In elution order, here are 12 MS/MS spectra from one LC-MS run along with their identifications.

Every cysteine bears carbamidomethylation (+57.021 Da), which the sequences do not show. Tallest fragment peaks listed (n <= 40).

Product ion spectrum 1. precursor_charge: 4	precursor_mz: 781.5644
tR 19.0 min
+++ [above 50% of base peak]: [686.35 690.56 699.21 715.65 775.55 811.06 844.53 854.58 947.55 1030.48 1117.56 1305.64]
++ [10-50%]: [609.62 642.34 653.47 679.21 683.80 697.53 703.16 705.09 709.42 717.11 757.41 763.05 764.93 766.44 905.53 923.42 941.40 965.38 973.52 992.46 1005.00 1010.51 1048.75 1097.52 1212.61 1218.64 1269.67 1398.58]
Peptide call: ETATNHEGTSSDGESADESTSGESDTHEQK (0.99)
Chemical formula: C119H183N37O62 | Precursor neutral mass: 3122.228 Da
Interpreted peaks:
mz,ion
642.34,y5
653.47,y12 2+
757.41,y6
766.44,b7-NH3 or y14-H2O 2+
775.55,y14 2+
811.06,y15 2+
844.53,y7
854.58,y16 2+
923.42,b9-H2O
941.40,b9
947.55,y18 2+
965.38,y28 3+
973.52,y8
1005.00,y19 2+
1010.51,b10-H2O
1030.48,y9
1048.75,y20 2+
1097.52,b11-H2O
1117.56,y10
1212.61,b12-H2O
1218.64,y11
1269.67,b13-H2O
1305.64,y12
1398.58,b14-H2O

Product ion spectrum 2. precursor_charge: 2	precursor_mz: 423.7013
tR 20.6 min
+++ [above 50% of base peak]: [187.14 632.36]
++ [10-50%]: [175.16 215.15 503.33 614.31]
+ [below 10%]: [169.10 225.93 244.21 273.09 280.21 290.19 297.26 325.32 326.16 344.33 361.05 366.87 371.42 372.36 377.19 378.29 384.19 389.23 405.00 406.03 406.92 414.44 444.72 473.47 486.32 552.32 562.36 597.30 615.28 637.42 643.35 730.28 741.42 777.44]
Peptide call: DVENVDR (0.99)
Chemical formula: C33H55N11O15 | Precursor neutral mass: 845.388 Da
Interpreted peaks:
mz,ion
175.16,y1
187.14,a2
215.15,b2
273.09,y2-NH3
290.19,y2
326.16,b3-H2O
344.33,b3
389.23,y3
486.32,y4-NH3
503.33,y4
614.31,y5-H2O
632.36,y5

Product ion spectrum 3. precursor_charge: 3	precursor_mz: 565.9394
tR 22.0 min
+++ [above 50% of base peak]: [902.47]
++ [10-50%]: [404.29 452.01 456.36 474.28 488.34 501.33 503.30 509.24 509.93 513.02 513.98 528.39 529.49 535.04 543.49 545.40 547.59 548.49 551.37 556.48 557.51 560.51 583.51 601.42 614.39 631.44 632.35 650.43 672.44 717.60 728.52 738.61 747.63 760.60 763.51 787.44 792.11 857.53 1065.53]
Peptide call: LGPEM[Oxidation]KSTGEVM[Oxidation]GTAR (0.90)
Chemical formula: C68H118N20O26S2 | Precursor neutral mass: 1694.796 Da
Interpreted peaks:
mz,ion
404.29,y4
509.24,y14 3+
513.02,y10 2+
551.37,y5
632.35,y6-H2O
650.43,y6 or y12 2+
672.44,b6
763.51,y14 2+
792.11,y15 2+

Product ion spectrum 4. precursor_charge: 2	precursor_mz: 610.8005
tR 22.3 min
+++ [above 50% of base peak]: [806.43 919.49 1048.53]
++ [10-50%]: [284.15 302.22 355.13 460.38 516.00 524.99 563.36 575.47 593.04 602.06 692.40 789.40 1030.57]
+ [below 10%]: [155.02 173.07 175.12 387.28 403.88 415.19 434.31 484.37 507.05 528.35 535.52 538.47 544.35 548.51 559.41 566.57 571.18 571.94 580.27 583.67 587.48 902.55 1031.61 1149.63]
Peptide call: ATEINEEMKR (0.99)
Chemical formula: C49H85N15O19S | Precursor neutral mass: 1219.586 Da
Interpreted peaks:
mz,ion
155.02,b2-H2O
173.07,b2
175.12,y1
284.15,b3-H2O
302.22,b3
387.28,a4
403.88,y6 2+
415.19,b4
434.31,y3
460.38,y7 2+
516.00,y8-H2O 2+
524.99,y8 2+
563.36,y4
575.47,y9 2+
602.06,parent-H2O 2+
692.40,y5
789.40,y6-NH3
806.43,y6
902.55,y7-NH3
919.49,y7
1030.57,y8-H2O
1048.53,y8
1149.63,y9

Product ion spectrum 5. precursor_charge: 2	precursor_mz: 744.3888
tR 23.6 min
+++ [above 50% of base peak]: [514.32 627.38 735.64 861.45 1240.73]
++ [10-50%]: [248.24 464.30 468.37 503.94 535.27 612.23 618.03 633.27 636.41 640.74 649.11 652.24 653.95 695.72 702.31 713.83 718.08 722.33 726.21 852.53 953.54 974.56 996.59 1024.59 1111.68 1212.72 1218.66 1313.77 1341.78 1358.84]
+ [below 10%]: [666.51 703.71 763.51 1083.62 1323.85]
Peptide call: LREDIPQTASETK (0.99)
Chemical formula: C62H106N18O24 | Precursor neutral mass: 1486.763 Da
Interpreted peaks:
mz,ion
248.24,y2
464.30,y4
514.32,b4
535.27,y5
627.38,b5
636.41,y6
735.64,parent-H2O 2+
852.53,b7
861.45,y8
953.54,b8
974.56,y9
996.59,a9
1024.59,b9
1083.62,a10
1111.68,b10
1212.72,a11
1218.66,y11
1240.73,b11
1313.77,a12
1341.78,b12

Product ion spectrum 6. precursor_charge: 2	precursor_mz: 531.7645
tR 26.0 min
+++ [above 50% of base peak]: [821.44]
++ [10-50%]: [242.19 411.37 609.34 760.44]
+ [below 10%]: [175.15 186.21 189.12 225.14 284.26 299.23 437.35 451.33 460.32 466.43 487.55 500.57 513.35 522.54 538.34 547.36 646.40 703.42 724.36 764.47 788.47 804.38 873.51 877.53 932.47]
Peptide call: IQPDASFER (0.99)
Chemical formula: C46H71N13O16 | Precursor neutral mass: 1061.514 Da
Interpreted peaks:
mz,ion
175.15,y1
225.14,b2-NH3
242.19,b2
411.37,y7 2+
437.35,b4-NH3
451.33,y3
466.43,y8-H2O 2+
538.34,y4
609.34,y5
724.36,y6
804.38,y7-NH3
821.44,y7
932.47,y8-NH3

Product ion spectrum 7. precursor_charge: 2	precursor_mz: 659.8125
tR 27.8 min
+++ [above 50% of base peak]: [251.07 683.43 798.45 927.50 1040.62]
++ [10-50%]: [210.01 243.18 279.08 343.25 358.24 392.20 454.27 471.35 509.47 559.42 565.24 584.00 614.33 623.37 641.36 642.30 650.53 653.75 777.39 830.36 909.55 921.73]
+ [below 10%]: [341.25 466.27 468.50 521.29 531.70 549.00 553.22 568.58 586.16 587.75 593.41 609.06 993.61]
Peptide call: DYLEDPDQPVK (0.99)
Chemical formula: C58H87N13O22 | Precursor neutral mass: 1317.610 Da
Interpreted peaks:
mz,ion
251.07,a2
279.08,b2
343.25,y3
392.20,b3
454.27,y4-NH3
471.35,y4
521.29,b4
683.43,y6
798.45,y7
830.36,b7-H2O
927.50,y8
1040.62,y9

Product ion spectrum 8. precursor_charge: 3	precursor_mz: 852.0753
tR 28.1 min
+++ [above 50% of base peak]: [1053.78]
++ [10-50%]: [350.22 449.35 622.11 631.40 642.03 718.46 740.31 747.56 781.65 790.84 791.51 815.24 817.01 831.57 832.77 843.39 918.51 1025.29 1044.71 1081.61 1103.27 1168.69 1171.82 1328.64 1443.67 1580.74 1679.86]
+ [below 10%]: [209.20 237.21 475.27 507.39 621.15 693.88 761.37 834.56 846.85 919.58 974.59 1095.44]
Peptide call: LVHVGPNGTVHDCSYSLSGVGGADR (0.99)
Chemical formula: C107H168N34O37S | Precursor neutral mass: 2553.204 Da
Interpreted peaks:
mz,ion
209.20,y4 2+
350.22,b3
449.35,b4
475.27,y5
631.40,y7
642.03,b18 3+
693.88,b13 2+
718.46,y8
781.65,y23 3+
790.84,y15 2+
831.57,y9
918.51,y10
974.59,b10
1025.29,y20 2+
1044.71,y21-H2O 2+
1053.78,y21 2+
1081.61,y11
1103.27,y22 2+
1168.69,y12
1171.82,y23 2+
1328.64,y13
1443.67,y14
1580.74,y15
1679.86,y16

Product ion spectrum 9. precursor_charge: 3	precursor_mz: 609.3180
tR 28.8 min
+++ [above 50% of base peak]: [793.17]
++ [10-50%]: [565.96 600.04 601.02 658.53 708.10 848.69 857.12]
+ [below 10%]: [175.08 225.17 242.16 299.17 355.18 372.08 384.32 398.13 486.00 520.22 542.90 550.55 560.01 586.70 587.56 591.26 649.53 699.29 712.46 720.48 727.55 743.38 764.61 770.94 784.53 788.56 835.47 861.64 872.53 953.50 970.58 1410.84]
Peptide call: IQGLVDTEPIEANRDR (0.99)
Chemical formula: C76H128N24O28 | Precursor neutral mass: 1824.932 Da
Interpreted peaks:
mz,ion
175.08,y1
225.17,b2-NH3
242.16,b2
299.17,b3
486.00,y8 2+
550.55,y9 2+
565.96,y15-H2O 3+ or y15-NH3 3+
658.53,y11 2+
708.10,y12 2+
764.61,y13 2+
793.17,y14 2+
848.69,y15-NH3 2+
857.12,y15 2+
953.50,b9
970.58,y8

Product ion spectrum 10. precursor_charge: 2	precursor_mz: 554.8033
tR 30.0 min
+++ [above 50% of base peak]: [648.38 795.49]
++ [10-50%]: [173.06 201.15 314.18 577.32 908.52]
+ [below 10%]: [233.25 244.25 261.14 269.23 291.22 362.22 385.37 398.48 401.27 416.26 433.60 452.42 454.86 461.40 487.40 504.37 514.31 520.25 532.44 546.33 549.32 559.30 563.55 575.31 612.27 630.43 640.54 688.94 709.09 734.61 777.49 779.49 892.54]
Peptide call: SLIFAGGTASGK (0.99)
Chemical formula: C49H81N13O16 | Precursor neutral mass: 1107.592 Da
Interpreted peaks:
mz,ion
173.06,a2
201.15,b2
291.22,y3
314.18,b3
362.22,y4
398.48,y9 2+
454.86,y10 2+
520.25,y6
559.30,y7-H2O
577.32,y7
630.43,y8-H2O
648.38,y8
777.49,y9-H2O
795.49,y9
908.52,y10

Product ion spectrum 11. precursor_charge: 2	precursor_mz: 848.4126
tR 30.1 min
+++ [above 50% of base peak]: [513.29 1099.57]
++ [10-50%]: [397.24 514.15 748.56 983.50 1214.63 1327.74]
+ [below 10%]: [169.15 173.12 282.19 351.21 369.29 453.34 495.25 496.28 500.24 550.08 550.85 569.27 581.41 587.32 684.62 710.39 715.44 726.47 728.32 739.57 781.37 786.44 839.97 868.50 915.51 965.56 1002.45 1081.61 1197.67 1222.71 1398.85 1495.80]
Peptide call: SIPALDPSEASDPPGSR (0.99)
Chemical formula: C71H114N20O28 | Precursor neutral mass: 1694.811 Da
Interpreted peaks:
mz,ion
173.12,a2
351.21,b4-H2O
369.29,b4
495.25,y5-H2O
496.28,y5-NH3
513.29,y5
514.15,y5 iso1
715.44,y7
739.57,y15-H2O 2+
748.56,y15 2+
781.37,b8
786.44,y8
915.51,y9
1002.45,y10
1081.61,y11-H2O
1099.57,y11
1214.63,y12
1327.74,y13
1398.85,y14
1495.80,y15

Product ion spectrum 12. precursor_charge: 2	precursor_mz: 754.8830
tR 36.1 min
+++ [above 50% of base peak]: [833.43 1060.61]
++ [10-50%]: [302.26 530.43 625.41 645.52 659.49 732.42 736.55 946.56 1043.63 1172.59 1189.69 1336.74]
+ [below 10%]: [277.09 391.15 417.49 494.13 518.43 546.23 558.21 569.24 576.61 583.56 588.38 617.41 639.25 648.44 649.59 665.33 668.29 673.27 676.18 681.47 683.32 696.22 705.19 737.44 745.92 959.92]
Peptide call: ATFENLTSDLIER (0.99)
Chemical formula: C65H105N17O24 | Precursor neutral mass: 1507.751 Da
Interpreted peaks:
mz,ion
302.26,b3-H2O
417.49,y7 2+ or y3
530.43,y4
546.23,b5-NH3
645.52,y5
648.44,a6
732.42,y6
745.92,parent-H2O 2+
833.43,y7
946.56,y8
1043.63,y9-NH3
1060.61,y9
1172.59,y10-NH3
1189.69,y10
1336.74,y11

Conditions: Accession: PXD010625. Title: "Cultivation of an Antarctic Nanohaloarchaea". The study cultivates the Antarctic nanohaloarchaeon Candidatus Nanohaloarchaeum antarcticus and shows it depends on the haloarchaeal host Halorubrum lacusprofundi. Proteomics of an enrichment co-culture rich in the nanohaloarchaeon assessed its metabolic pathways and the very large SPEARE protein. Protein from one culture was separated by gel electrophoresis into molecular-weight slices, and each slice was analysed. Recorded for this sample: run type: fraction series; organism: Candidatus Nanohaloarchaeum antarcticus with Halorubrum lacusprofundi (enrichment co-culture); material: cells (whole cell protein extract); extract: SDS-PAGE gel slice, in-gel trypsin digest; fraction: gel slice 175-315 kDa. For digestion, trypsin was used. For these measurements the instrument was Orbitrap Fusion Lumos. MS2 resolution: low (0.5 m/z tolerance).